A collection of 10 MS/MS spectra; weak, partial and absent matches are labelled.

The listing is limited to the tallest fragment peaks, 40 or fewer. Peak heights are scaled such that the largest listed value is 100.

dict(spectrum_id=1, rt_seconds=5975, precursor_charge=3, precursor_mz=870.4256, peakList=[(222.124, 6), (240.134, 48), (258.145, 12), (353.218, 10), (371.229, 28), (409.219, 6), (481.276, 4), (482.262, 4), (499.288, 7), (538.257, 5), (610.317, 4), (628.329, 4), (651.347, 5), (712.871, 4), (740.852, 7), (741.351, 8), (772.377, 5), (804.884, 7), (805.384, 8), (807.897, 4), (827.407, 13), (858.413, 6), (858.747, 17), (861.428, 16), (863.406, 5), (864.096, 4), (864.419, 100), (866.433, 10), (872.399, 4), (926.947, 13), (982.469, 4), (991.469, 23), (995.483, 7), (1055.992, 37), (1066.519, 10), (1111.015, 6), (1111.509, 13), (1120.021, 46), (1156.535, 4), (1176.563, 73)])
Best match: EKLQEEMLQREEAENTLQ[+0.9840]SFR, 0.98
Chemical formula: C109H177N31O41S; Measured neutral mass: 2608.255 Da; Order not fixed by the main ion series: R10-E12, N15-T16, S19-R21
Peak assignments: 864.419 p-H2O³⁺, 1176.563 y19²⁺, 240.134 b2-H2O, 1120.021 y18²⁺, 1055.992 y17²⁺, 371.229 b3, 991.469 y16²⁺, 861.428 y14²⁺, 1111.509 y18-NH3²⁺, 827.407 y20³⁺, 926.947 y15²⁺, 258.145 b2, 1066.519 y9, 866.433 y7, 353.218 b3-H2O, 805.384 y13²⁺+i, 741.351 y12²⁺+i, 740.852 y12²⁺, 804.884 y13²⁺, 499.288 b4, 995.483 y8, 409.219 y3, 1111.015 y18-H2O²⁺, 772.377 b12²⁺, 863.406 b14-H2O²⁺, 538.257 y4, 651.347 y5, 628.329 b5, 481.276 b4-H2O, 482.262 b4-NH3, 610.317 b5-H2O, 982.469 y16-H2O²⁺, 807.897 b13²⁺

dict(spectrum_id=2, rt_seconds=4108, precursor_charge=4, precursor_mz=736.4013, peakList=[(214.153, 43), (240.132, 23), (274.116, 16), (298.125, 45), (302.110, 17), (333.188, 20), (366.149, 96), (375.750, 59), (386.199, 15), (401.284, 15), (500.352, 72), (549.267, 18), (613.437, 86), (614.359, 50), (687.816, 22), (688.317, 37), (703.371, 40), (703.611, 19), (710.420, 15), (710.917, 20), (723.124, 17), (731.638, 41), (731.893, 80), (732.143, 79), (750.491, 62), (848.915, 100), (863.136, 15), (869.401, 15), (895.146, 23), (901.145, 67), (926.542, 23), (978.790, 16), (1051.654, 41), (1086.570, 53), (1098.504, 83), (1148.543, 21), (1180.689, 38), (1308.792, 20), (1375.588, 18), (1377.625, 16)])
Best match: QLEDGRTLSDYNIQKESTLHLVLRL via the M+1 peak, 0.90
Chemical formula: C128H213N37O42; Measured neutral mass: 2941.576 Da (M+1 peak); Order not fixed by the main ion series: Q1-Q14, S17-L19, L23-L25
Peak assignments: 613.437 y5, 1098.504 b10-NH3, 731.893 p-NH3⁴⁺, 732.143 p-NH3⁴⁺+i, 500.352 y4, 750.491 y6, 375.750 y6²⁺, 214.153 a2, 1051.654 y9, 731.638 p-H2O⁴⁺, 1180.689 y10, 688.317 b12-H2O²⁺+i, 687.816 b12-H2O²⁺, 1308.792 y11, 710.917 y12-NH3²⁺+i, 549.267 b10-H2O²⁺, 401.284 y3, 710.420 y12-NH3²⁺, 386.199 internal QKE

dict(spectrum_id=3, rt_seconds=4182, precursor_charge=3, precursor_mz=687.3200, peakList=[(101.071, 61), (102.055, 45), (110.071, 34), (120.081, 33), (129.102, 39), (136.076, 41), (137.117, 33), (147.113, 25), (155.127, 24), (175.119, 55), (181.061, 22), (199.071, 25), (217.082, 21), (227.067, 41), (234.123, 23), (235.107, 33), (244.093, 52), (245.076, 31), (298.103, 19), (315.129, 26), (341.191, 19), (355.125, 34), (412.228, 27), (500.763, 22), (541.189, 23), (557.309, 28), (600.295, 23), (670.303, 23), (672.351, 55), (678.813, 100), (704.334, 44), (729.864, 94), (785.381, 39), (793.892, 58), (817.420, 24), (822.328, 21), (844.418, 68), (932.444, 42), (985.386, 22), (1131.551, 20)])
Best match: EDQTQDTELVETRPAGDR, 0.90
Chemical formula: C82H134N26O36; Measured neutral mass: 2058.938 Da; Order not fixed by the main ion series: E1-D2, T7-E8, V10-D17
Peak assignments: 729.864 y13²⁺, 844.418 y15²⁺, 101.071 Imm-Q, 793.892 y14²⁺, 672.351 y12²⁺, 175.119 y1, 244.093 internal DQ, 102.055 a1, 227.067 b2-H2O, 785.381 y14-NH3²⁺, 355.125 b3-H2O, 245.076 b2, 557.309 y10²⁺, 500.763 y9²⁺, 217.082 a2

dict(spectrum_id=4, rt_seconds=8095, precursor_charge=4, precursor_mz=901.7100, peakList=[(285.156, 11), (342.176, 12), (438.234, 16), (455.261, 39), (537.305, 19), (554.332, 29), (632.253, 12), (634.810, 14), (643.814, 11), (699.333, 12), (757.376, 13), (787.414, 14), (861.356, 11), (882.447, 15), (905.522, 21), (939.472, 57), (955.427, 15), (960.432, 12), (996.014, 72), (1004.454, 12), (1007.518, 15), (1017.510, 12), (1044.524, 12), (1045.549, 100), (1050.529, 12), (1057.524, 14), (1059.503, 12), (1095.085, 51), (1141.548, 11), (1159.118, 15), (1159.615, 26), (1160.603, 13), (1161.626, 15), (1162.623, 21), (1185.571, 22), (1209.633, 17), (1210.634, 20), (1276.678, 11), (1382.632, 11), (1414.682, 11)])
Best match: AVGNIVTGTDEQTQVVLNC[+57.0215]DVLSHFPNLLSHPK via the M+1 peak, 0.90
Chemical formula: C157H252N44O51S; Measured neutral mass: 3602.811 Da (M+1 peak); Order not fixed by the main ion series: A1-N4, T7-E11, C19-L22, S23-F25, P26-K33
Peak assignments: 1045.549 y18²⁺, 996.014 y17²⁺, 939.472 y16²⁺, 1095.085 y19²⁺, 455.261 b5, 554.332 b6, 1159.615 y20²⁺+i, 1185.571 b12, 905.522 y8, 537.305 b6-NH3, 1209.633 y21²⁺, 438.234 b5-NH3, 882.447 y15²⁺, 1159.118 y20²⁺, 1057.524 b11, 342.176 b4, 285.156 internal GNI, 1414.682 b14, 1276.678 y11

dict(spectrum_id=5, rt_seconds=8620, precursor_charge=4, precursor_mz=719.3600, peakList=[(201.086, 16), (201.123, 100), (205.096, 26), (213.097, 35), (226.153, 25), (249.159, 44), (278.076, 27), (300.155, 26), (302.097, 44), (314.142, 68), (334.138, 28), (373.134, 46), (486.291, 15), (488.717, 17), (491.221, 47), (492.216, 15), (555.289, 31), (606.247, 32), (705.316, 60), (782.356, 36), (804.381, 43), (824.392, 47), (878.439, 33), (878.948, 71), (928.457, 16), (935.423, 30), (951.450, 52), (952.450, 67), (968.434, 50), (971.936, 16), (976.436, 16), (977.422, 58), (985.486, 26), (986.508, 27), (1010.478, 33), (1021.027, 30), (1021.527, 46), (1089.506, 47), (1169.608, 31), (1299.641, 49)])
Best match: SIFGEDALAN[+0.9840]VSIEKPIHQGPDAAVTGH, 0.75; alternatively SIFGEDALANVSIEKPIHQGPDAAVTGH via the M+1 peak, 0.10
Measured neutral mass: 2873.411 Da
Peak assignments for the first candidate: 201.123 b2, 878.948 y17²⁺, 314.142 y3, 952.450 y10, 1299.641 y13, 1089.506 y11, 824.392 y9, 1021.527 y20²⁺, 373.134 internal GEDA, 302.097 internal GED, 213.097 y2, 555.289 y6, 935.423 y10-NH3, 334.138 internal FGE, 300.155 internal DAL

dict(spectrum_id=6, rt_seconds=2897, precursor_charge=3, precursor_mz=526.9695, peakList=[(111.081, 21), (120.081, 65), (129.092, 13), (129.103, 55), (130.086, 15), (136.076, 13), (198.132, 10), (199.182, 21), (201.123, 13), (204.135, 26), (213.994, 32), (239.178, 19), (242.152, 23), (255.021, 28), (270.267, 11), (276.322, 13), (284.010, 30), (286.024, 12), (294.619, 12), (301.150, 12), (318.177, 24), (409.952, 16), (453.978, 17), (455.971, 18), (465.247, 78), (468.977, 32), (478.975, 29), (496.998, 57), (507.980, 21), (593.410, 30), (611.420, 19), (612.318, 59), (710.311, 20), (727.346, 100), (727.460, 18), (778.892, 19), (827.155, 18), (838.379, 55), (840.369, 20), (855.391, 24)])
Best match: KIQKLLQDFFNGK, 0.90
Chemical formula: C74H119N19O19; Measured neutral mass: 1577.887 Da; Order not fixed by the main ion series: K1-L5, G12-K13
Peak assignments: 727.346 y6, 465.247 y4, 120.081 Imm-F, 612.318 y5, 129.103 y1-H2O, 838.379 y7-NH3, 593.410 b5-H2O, 204.135 y2, 855.391 y7, 318.177 y3, 242.152 internal IQ, 710.311 y6-NH3, 611.420 b5, 130.086 y1-NH3, 301.150 y3-NH3

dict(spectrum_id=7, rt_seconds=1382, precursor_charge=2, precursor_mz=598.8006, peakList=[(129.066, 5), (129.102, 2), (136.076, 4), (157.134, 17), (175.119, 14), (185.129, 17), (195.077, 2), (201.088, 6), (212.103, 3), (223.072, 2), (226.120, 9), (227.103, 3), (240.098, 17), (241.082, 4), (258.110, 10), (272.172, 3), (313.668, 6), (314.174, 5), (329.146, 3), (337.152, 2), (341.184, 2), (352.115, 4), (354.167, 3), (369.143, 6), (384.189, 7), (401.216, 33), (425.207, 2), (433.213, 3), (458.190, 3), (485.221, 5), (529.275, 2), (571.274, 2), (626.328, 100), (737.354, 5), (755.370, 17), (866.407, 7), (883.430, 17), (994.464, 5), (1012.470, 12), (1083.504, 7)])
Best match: LAEQEPQPER, 0.99
Chemical formula: C50H81N15O19; Measured neutral mass: 1195.587 Da; Order not fixed by the main ion series: P8-E9
Peak assignments: 626.328 y5, 401.216 y3, 755.370 y6, 240.098 internal EQ-H2O, 883.430 y7, 185.129 b2, 157.134 a2, 175.119 y1, 1012.470 y8, 258.110 internal EQ, 226.120 internal PQ, 384.189 y3-NH3, 1083.504 y9, 866.407 y7-NH3, 313.668 y5²⁺, 201.088 internal AE, 314.174 b3, 737.354 y6-H2O, 994.464 y8-H2O, 227.103 internal EP, 433.213 y7-H2O²⁺, 458.190 internal AEQE, 329.146 internal AEQ, 571.274 b5, 425.207 b4-NH3, 529.275 y4

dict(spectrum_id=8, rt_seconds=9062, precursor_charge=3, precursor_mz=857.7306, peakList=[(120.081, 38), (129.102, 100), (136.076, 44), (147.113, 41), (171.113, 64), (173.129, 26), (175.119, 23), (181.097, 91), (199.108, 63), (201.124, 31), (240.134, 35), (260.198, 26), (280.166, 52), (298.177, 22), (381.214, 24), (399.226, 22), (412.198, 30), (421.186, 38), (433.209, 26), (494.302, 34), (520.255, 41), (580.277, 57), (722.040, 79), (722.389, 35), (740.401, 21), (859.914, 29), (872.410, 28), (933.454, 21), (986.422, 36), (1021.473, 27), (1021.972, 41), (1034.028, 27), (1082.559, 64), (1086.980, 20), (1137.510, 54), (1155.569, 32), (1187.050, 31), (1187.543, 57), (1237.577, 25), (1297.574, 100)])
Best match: PTVTMMQVEEKPDVTYSDVGGC[+57.0215]K, 0.90
Chemical formula: C108H175N27O39S3; Measured neutral mass: 2570.170 Da; Order not fixed by the main ion series: M6-K11, P12-V14, T15-D18, G20-C22
Peak assignments: 1297.574 y12, 129.102 y1-H2O, 181.097 b2-H2O, 171.113 a2, 199.108 b2, 1187.543 y21²⁺+i, 1137.510 y20²⁺, 280.166 b3-H2O, 136.076 Imm-Y, 520.255 y5, 1021.972 y18²⁺+i, 147.113 y1, 421.186 y4, 986.422 y9, 1187.050 y21²⁺, 201.124 internal TV, 1021.473 y18²⁺, 433.209 internal TVTM, 173.129 internal TV-CO, 1237.577 y22²⁺, 381.214 b4-H2O, 399.226 b4, 298.177 b3, 1086.980 y19²⁺

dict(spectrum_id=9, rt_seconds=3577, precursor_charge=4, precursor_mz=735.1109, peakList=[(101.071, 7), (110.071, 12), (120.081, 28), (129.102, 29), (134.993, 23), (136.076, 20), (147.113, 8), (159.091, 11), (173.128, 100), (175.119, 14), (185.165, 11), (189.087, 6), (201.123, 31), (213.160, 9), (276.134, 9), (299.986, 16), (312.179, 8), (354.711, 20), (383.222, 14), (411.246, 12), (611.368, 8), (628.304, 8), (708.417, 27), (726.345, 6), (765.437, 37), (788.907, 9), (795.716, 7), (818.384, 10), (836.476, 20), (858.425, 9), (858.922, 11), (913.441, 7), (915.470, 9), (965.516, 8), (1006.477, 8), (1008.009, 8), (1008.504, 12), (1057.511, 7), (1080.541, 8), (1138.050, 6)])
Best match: SLSTFQQMWISKQEYDEAGPSIVHR, 0.99
Chemical formula: C130H197N35O41S; Measured neutral mass: 2936.414 Da; Order not fixed by the main ion series: S1-L2, S3-M8, W9-I10, S11-Y15, S21-I22
Peak assignments: 173.128 a2, 765.437 y7, 201.123 b2, 120.081 Imm-F, 708.417 y6, 354.711 y6²⁺, 136.076 Imm-Y, 836.476 y8, 383.222 y7²⁺, 175.119 y1, 1008.504 y17²⁺+i, 110.071 Imm-H, 411.246 y3, 858.922 y15²⁺+i, 159.091 Imm-W, 185.165 internal IV-CO, 858.425 y15²⁺, 276.134 internal FQ, 213.160 internal IV, 611.368 y5, 312.179 y2, 1080.541 y10, 965.516 y9, 1008.009 y17²⁺, 101.071 Imm-Q, 189.087 internal ST

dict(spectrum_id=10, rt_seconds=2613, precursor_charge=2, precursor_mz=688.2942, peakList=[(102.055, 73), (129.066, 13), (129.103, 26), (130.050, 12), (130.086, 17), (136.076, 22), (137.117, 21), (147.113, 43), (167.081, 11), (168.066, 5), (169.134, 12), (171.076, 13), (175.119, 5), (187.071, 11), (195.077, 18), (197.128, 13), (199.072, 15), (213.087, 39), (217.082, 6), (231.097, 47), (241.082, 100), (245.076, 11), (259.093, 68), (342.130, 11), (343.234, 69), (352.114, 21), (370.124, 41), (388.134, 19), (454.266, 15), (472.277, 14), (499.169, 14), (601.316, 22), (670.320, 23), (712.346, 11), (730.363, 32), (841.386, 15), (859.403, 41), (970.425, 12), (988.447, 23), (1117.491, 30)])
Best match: EEEEEEEEPVK, 0.99
Chemical formula: C56H86N12O28; Measured neutral mass: 1374.574 Da; Order not fixed by the main ion series: P9-V10
Peak assignments: 241.082 b2-H2O, 102.055 a1, 343.234 y3, 259.093 b2, 231.097 a2, 147.113 y1, 370.124 b3-H2O, 859.403 y7, 730.363 y6, 1117.491 y9, 129.103 y1-H2O, 988.447 y8, 601.316 y5, 388.134 b3, 130.086 y1-NH3, 454.266 y4-H2O, 472.277 y4, 499.169 b4-H2O, 197.128 internal PV, 169.134 internal PV-CO, 712.346 y6-H2O

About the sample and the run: In terms of species, the sample is from Homo sapiens. Fragmentation by HCD.